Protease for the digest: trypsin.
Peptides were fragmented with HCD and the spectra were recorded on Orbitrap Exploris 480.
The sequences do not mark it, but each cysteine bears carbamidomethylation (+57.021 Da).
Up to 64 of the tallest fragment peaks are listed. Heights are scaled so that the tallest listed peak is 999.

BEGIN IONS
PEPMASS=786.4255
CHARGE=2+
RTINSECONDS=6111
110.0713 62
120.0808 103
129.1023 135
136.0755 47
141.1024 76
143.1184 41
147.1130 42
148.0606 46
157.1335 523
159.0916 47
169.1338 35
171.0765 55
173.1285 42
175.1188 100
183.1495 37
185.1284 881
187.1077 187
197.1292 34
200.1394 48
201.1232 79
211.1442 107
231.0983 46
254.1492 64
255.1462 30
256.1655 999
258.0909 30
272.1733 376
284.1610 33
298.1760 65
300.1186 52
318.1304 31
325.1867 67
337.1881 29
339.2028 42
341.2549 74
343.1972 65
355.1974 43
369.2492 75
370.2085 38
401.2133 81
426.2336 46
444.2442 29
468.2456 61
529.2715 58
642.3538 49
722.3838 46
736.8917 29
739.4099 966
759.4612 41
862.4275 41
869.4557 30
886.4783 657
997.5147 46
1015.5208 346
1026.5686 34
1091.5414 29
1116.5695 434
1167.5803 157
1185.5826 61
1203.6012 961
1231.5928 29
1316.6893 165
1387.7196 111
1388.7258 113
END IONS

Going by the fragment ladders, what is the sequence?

The precursor's neutral mass is 1570.836 Da, given m/z 786.4255 and charge 2+.

Starting from water plus a proton (19.018), the y series reads from the C-terminus:
y1 175.1188: +156.1010 = R
y2 272.1733: +97.0545 = P
y3 401.2133: +129.0400 = E
y4 529.2715: +128.0582 = Q
y5 642.3538: +113.0823 = L/I
y6 739.4099: +97.0561 = P
y7 886.4783: +147.0684 = F
y8 1015.5208: +129.0425 = E
y9 1116.5695: +101.0487 = T
y10 1203.6012: +87.0317 = S
y11 1316.6893: +113.0881 = L/I
y12 1387.7196: +71.0303 = A
Going from the last y ion to the whole peptide (MH+): 184.12 = possibly A + L/I

Take a proton (1.007) as the start and read the b series from the N-terminus:
b2 185.1284: +184.1211 = possibly A + L/I
b3 256.1655: +71.0371 = A
b4 369.2492: +113.0837 = L/I

So far the sequence reads {184.1211}ALSTEFPLQEPR, with masses in place of the unread parts. Any L could be I.

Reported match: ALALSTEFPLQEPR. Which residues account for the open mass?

184.1211 = AL (calculated 184.121)
The peptide's calculated mass is 1570.836 Da.

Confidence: confident
Peak annotations: imm(F) = 120.0808; a2 = 157.1335; int LS-CO = 173.1285; y1 = 175.1188; int PL-CO = 183.1495; b2 = 185.1284; int LS = 201.1232; int PL = 211.1442; int TE = 231.0983; y2-NH3 = 255.1462; b3 = 256.1655; y2 = 272.1733; int STE-H2O = 300.1186; int STE = 318.1304; int PLQ = 339.2028; a4 = 341.2549; b4 = 369.2492; y3 = 401.2133; int PLQE = 468.2456; y4 = 529.2715; y5 = 642.3538; y6-NH3 = 722.3838; y6 = 739.4099; y7-NH3 = 869.4557; y7 = 886.4783; y8-H2O = 997.5147; y8 = 1015.5208; y9 = 1116.5695; y10-H2O = 1185.5826; y10 = 1203.6012; y11 = 1316.6893; y12 = 1387.7196; y12 isotope = 1388.7258